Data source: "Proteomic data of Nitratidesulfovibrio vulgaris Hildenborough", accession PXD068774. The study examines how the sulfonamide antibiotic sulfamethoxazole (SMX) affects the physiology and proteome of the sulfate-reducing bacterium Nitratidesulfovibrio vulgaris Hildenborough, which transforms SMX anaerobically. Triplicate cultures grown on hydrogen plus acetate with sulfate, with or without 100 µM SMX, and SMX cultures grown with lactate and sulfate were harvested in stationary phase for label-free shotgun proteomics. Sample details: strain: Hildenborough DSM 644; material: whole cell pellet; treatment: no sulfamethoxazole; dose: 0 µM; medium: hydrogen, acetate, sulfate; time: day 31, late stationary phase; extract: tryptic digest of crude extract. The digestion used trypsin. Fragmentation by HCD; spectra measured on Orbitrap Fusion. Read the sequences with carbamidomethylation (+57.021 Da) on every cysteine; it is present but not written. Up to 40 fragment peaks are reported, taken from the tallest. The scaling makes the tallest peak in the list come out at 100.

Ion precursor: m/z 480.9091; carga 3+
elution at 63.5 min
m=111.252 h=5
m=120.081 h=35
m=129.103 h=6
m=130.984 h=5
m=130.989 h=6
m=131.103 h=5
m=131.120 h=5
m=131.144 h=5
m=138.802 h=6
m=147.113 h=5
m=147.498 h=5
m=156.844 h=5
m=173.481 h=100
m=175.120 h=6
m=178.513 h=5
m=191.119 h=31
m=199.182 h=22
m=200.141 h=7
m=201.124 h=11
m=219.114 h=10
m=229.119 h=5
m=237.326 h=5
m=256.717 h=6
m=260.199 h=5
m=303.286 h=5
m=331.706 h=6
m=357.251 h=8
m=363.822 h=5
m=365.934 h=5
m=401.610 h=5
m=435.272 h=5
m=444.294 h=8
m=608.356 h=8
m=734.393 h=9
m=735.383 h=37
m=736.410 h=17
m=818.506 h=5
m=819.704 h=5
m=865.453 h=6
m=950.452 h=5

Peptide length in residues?
A total of 14 residues.

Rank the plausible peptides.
{"AFVEEEGAGGHPIK": 0.99}

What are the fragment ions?
147.113	y1
260.199	y2
357.251	y3
608.356	y6
736.410	y8
865.453	y9
219.114	b2
129.103	y1-H2O
191.119	a2
120.081	immonium F

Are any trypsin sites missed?
None present.

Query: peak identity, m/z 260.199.
Ion y2 is the peak at m/z 260.199: the last 2 residues (IK), charge 1+.

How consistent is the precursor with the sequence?
That is an error of +0.7 ppm, since the calculated m/z is 480.9088.

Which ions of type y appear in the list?
y1, y2, y3, y6, y8 and y9.